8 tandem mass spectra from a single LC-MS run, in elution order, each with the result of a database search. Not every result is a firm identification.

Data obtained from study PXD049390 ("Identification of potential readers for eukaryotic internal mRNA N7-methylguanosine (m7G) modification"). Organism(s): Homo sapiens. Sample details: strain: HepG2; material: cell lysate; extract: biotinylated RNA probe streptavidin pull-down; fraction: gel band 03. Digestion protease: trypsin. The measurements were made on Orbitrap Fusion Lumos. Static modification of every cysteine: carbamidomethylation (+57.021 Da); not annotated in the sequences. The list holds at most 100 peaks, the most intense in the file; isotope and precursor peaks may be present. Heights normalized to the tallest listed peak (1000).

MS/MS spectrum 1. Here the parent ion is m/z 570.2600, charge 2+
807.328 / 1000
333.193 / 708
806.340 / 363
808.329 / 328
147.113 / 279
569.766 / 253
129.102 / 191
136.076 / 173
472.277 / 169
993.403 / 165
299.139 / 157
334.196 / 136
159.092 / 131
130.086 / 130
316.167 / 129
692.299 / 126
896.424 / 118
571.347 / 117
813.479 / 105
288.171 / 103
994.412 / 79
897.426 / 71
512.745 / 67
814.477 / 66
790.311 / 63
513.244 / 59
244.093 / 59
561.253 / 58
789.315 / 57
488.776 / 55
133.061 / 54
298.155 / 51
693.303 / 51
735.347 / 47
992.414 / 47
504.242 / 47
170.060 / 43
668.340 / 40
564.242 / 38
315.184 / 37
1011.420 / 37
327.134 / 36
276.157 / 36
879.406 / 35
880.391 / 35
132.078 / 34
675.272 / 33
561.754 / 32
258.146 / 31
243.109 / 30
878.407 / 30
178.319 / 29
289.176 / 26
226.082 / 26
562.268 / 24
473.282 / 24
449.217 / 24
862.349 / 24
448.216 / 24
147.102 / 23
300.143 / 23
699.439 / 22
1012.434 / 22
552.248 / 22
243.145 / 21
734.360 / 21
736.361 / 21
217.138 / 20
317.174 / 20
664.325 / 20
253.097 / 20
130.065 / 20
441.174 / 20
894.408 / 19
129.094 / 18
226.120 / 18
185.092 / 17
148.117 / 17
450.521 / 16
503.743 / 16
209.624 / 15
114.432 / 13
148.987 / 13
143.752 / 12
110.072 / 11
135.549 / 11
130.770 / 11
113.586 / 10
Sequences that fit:
1. N(deam)QYREDWK: probable, 95%
Formula: C50H70N14O17; Error: +1.0 ppm; Intensity explained: 63%; Protein: DNA topoisomerase 1 (TOP1, P11387); Residues: 459-466; Precursor neutral mass: 1138.505 Da; Order not shown by the fragments: Y3-E5
Marked peaks: y1 +K 147.113, y2 +W 333.193, y3 +D 448.216, y6 +YRE 896.424, y7++ +Q 512.745, b2 +N(deam)Q 244.093, b5 +YRE 692.299, b6 +D 807.328, b7 +W 993.403, y1-H2O 129.102, y1-NH3 130.086, y2-H2O 315.184, y2-NH3 316.167, y6-H2O 878.407, y6-NH3 879.406, y7-H2O++ 503.743, b2-H2O 226.082, b5-NH3 675.272, b6-H2O 789.315, prec-H2O++ 561.253, internal-YRE 449.217, internal-YRED 564.242, imm. Y 136.076, imm. W 159.092, y1 M+1 148.117, y2 M+1 334.196, y7++ M+1 513.244, prec-H2O++ M+1 561.754, b5 M+1 693.303, b6 M+1 808.329, y6 M+1 897.426, b7 M+1 994.412

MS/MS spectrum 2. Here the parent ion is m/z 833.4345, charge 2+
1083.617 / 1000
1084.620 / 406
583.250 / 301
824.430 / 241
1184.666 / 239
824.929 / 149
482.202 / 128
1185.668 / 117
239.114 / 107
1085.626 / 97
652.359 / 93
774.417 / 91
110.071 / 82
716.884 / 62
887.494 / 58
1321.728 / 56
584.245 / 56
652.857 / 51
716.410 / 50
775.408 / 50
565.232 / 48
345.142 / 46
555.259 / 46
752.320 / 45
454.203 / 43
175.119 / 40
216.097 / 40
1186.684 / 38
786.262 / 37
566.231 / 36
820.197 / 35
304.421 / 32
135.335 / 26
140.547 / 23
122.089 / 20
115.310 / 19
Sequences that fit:
1. SQQ(deam)HTPVLSSSQPLR: probable, 85%
2. SQ(deam)QHTPVLSSSQPLR: unlikely, 15%
Formula: C70H116N22O25; Error: +3.7 ppm; Intensity explained: 88%; Protein: TATA box-binding protein-associated factor RNA polymerase I subunit C (TAF1C, Q15572); Residues: 848-862; Precursor neutral mass: 1664.854 Da; Order not shown by the fragments: S1-Q2, P6-V7, S9-L14
Marked peaks, taking the likeliest candidate: y1 +R 175.119, y7 774.417, y8 +L 887.494, y10 +PV 1083.617, y11 +T 1184.666, y12 +H 1321.728, b2 +SQ 216.097, b3 +Q(deam) 345.142, b4 +H 482.202, b5 +T 583.250, y12-H2O++ 652.359, y13-H2O++ 716.884, b5-H2O 565.232, a4 454.203, prec-H2O++ 824.430, internal-HT 239.114, imm. H 110.071, b5-H2O M+1 566.231, y12-H2O++ M+1 652.857, prec-H2O++ M+1 824.929, y10 M+1 1084.620, y10 M+2 1085.626, y11 M+1 1185.668

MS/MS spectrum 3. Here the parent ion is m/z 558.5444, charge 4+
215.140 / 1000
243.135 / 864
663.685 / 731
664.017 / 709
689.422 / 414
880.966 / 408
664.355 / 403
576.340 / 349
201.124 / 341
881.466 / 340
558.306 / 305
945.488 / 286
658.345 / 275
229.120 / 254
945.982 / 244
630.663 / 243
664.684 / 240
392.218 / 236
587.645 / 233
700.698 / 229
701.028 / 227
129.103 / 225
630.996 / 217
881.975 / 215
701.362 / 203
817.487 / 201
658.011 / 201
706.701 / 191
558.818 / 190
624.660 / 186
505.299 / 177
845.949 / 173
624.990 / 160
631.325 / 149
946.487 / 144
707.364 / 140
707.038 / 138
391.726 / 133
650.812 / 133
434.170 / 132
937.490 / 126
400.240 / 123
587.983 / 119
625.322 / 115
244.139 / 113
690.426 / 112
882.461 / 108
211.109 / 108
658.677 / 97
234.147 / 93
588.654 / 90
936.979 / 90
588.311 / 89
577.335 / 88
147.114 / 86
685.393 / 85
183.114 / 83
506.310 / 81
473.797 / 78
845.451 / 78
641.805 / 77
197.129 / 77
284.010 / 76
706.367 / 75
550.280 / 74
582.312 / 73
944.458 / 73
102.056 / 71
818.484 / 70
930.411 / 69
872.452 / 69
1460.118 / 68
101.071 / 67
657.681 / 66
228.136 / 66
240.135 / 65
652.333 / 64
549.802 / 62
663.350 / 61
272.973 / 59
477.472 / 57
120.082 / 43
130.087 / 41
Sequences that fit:
1. LEVQ(deam)ATDREENKQIALGTSK: likely, 65%
2. LEVQATDREENKQIALGTSK as its M+1 isotope: unlikely, 30%
Protein: DNA topoisomerase 1 (TOP1, P11387); Residues: 701-720; Precursor neutral mass: 2230.148 Da
Marked peaks, taking the likeliest candidate: y1 +K 147.114, y2 +S 234.147, y4 +GT 392.218, y5 +L 505.299, y6 +A 576.340, y7 +I 689.422, y8 +Q 817.487, y15++ 845.451, y16++ +A 880.966, y16+++ 587.645, y17++ +Q(deam) 945.488, y17+++ 630.663, y18+++ +V 663.685, y19+++ +E 706.701, b2 +LE 243.135, y1-H2O 129.103, y1-NH3 130.087, y8-H2O++ 400.240, y16-NH3++ 872.452, y17-NH3++ 936.979, a2 215.140, internal-EV-CO 201.124, internal-EV-H2O 211.109, internal-EV 229.120, imm. Q 101.071, imm. E 102.056, b2 M+1 244.139, y16+++ M+1 587.983, y17+++ M+1 630.996, y17+++ M+2 631.325, y18+++ M+1 664.017, y18+++ M+2 664.355, y18+++ M+3 664.684, y7 M+1 690.426, y19+++ M+1 707.038, y8 M+1 818.484, y16++ M+1 881.466, y16++ M+2 881.975, y17++ M+1 945.982, y17++ M+2 946.487

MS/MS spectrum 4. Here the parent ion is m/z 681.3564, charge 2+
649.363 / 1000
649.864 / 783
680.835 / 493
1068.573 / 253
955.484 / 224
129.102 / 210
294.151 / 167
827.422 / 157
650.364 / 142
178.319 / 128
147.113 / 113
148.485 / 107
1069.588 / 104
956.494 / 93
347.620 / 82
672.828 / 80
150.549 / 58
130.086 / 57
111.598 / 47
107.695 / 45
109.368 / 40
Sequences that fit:
1. AVQ(deam)RLEEQLM(ox)K: likely, 70%
2. AVQRLEEQ(deam)LM(ox)K: unlikely, 10%
Precursor neutral mass: 1360.698 Da
Marked peaks, taking the likeliest candidate: y1 +K 147.113, y2 +M(ox) 294.151, b7 827.422, b8 +Q 955.484, b9 +L 1068.573, y1-H2O 129.102, y1-NH3 130.086, prec-CH4SO++ 649.363, prec-CH4SO++ M+1 649.864, prec-CH4SO++ M+2 650.364, b8 M+1 956.494

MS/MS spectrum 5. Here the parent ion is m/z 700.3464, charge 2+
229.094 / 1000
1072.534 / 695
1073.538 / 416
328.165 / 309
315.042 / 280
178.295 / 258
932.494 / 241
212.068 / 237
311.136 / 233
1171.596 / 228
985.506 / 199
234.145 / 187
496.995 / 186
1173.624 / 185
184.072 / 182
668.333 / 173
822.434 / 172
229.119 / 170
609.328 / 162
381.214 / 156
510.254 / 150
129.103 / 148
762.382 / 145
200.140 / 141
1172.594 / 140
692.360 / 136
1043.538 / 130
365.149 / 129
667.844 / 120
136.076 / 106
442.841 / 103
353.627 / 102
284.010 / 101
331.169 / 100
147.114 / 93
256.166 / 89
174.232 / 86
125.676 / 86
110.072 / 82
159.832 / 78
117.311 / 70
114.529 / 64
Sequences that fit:
1. NNVSYNVVEFSK: confident, 99%
Formula: C62H94N16O21; Error: +0.2 ppm; Intensity explained: 61%; Protein: Cleavage and polyadenylation specificity factor subunit 2 (CPSF2, Q9P2I0); Residues: 270-281; Precursor neutral mass: 1398.678 Da; Peptide ends: one end was not made by the enzyme; Order not shown by the fragments: N6-V7
Marked peaks: y1 +K 147.114, y2 +S 234.145, y3 +F 381.214, y4 +E 510.254, y5 +V 609.328, y7 +NV 822.434, y8 +Y 985.506, y9 +S 1072.534, y10 +V 1171.596, b2 +NN 229.094, b3 +V 328.165, y1-H2O 129.103, b2-NH3 212.068, b3-NH3 311.136, internal-VE 229.119, internal-SYN 365.149, imm. Y 136.076, y9 M+1 1073.538, y10 M+1 1172.594

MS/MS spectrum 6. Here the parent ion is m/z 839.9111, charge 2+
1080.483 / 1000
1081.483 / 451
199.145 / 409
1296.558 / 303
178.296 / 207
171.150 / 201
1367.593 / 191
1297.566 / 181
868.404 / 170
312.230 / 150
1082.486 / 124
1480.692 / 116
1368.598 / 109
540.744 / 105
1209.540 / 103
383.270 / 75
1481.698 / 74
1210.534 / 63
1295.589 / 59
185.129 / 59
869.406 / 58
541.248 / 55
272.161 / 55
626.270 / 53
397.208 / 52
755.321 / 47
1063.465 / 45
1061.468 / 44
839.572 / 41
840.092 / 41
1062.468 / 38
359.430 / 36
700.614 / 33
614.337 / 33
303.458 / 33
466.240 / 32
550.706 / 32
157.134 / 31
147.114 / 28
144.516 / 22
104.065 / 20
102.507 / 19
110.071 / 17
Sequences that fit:
1. VVLASQ(deam)PDLECGFSR: confident, 99%
Formula: C72H115N19O25S; Error: +2.6 ppm; Intensity explained: 85%; Protein: Cleavage and polyadenylation specificity factor subunit 2 (CPSF2, Q9P2I0); Residues: 325-339; Precursor neutral mass: 1677.808 Da; Order not shown by the fragments: P7-D8, G12-R15
Marked peaks: y4 466.240, y5 +C 626.270, y6 +E 755.321, y7 +L 868.404, y9 +PD 1080.483, y9++ 540.744, y10 +Q(deam) 1209.540, y11 +S 1296.558, y12 +A 1367.593, y13 +L 1480.692, b2 +VV 199.145, b3 +L 312.230, b4 +A 383.270, y9-NH3 1063.465, a2 171.150, internal-LA-CO 157.134, internal-LA 185.129, internal-LAS 272.161, y9++ M+1 541.248, y7 M+1 869.406, y9 M+1 1081.483, y9 M+2 1082.486, y10 M+1 1210.534, y11 M+1 1297.566, y12 M+1 1368.598, y13 M+1 1481.698

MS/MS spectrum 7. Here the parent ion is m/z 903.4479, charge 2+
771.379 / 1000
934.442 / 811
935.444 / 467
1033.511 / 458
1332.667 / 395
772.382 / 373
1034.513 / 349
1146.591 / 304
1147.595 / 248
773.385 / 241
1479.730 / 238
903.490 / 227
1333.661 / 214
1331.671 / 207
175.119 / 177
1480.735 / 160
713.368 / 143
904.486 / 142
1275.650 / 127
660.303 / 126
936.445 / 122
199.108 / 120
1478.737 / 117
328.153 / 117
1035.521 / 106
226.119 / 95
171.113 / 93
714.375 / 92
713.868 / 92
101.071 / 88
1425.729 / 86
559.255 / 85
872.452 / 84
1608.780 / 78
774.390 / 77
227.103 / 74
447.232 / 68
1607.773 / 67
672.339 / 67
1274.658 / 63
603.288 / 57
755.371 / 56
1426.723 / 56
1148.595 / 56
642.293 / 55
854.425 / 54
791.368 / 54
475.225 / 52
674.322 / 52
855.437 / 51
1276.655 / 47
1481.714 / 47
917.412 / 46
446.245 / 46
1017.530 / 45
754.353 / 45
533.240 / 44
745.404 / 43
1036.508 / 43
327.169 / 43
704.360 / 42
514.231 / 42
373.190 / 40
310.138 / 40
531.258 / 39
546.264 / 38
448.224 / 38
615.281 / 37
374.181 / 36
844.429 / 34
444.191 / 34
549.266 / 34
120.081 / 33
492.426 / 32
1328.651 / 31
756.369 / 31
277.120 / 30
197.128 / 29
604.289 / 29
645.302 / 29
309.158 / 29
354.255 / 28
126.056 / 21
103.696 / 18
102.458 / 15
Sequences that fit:
1. TPQFGQ(deam)LVYPAGGAQDR: probable, 85%
2. TPQ(deam)FGQLVYPAGGAQDR: unlikely, 10%
Formula: C80H120N22O26; Error: +3.8 ppm; Intensity explained: 75%; Protein: TATA box-binding protein-associated factor RNA polymerase I subunit C (TAF1C, Q15572); Residues: 223-239; Precursor neutral mass: 1804.881 Da; Order not shown by the fragments: T1-P2, G13-D16
Marked peaks, taking the likeliest candidate: y1 +R 175.119, y5 546.264, y6 +G 603.288, y7 +A 674.322, y8 +P 771.379, y9 +Y 934.442, y10 +V 1033.511, y11 +L 1146.591, y12 +Q(deam) 1275.650, y13 +G 1332.667, y14 +F 1479.730, y15 +Q 1607.773, b2 +TP 199.108, b3 +Q 327.169, b5 +FG 531.258, b6 +Q(deam) 660.303, b8 +LV 872.452, y8-NH3 754.353, y9-NH3 917.412, b3-H2O 309.158, b3-NH3 310.138, b5-NH3 514.231, b6-H2O 642.293, b7-H2O 755.371, a2 171.113, internal-PQ 226.119, internal-PQF 373.190, internal-PQFGQ(deam) 559.255, internal-PQFGQ(deam)L 672.339, imm. Q 101.071, imm. F 120.081, y6 M+1 604.289, b7-H2O M+1 756.369, y8 M+1 772.382, y8 M+2 773.385, y8 M+3 774.390, y9 M+1 935.444, y9 M+2 936.445, y10 M+1 1034.513, y10 M+2 1035.521, y11 M+1 1147.595, y11 M+2 1148.595, y12 M+1 1276.655, y13 M+1 1333.661, y14 M+1 1480.735, y15 M+1 1608.780

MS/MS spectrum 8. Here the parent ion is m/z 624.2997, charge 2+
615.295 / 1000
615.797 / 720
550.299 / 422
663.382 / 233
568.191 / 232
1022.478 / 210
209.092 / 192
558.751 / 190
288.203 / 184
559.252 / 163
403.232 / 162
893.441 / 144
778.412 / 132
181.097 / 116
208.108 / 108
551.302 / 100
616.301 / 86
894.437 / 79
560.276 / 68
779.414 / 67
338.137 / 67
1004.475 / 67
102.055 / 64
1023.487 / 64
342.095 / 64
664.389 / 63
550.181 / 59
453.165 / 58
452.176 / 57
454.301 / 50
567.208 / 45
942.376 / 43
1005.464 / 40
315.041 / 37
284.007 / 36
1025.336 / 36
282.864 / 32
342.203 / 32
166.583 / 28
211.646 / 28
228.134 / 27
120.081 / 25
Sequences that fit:
1. QPEDDLFDRL: confident, 99%
Formula: C54H82N14O20; Error: +1.5 ppm; Intensity explained: 90%; Protein: DNA topoisomerase 1 (TOP1, P11387); Residues: 559-568; Precursor neutral mass: 1246.585 Da; Peptide ends: one end was not made by the enzyme; Order not shown by the fragments: none
Marked peaks: y2 +RL 288.203, y3 +D 403.232, y4 +F 550.299, y5 +L 663.382, y6 +D 778.412, y7 +D 893.441, y8 +E 1022.478, y9++ +P 560.276, b9++ 558.751, y8-H2O 1004.475, y8-NH3 1005.464, b2-H2O 208.108, b2-NH3 209.092, b3-NH3 338.137, b4-H2O 452.176, b4-NH3 453.165, b5-H2O 567.208, b5-NH3 568.191, b8-H2O 942.376, prec-H2O++ 615.295, imm. E 102.055, imm. F 120.081, y4 M+1 551.302, b9++ M+1 559.252, prec-H2O++ M+1 615.797, prec-H2O++ M+2 616.301, y5 M+1 664.389, y6 M+1 779.414, y7 M+1 894.437, y8 M+1 1023.487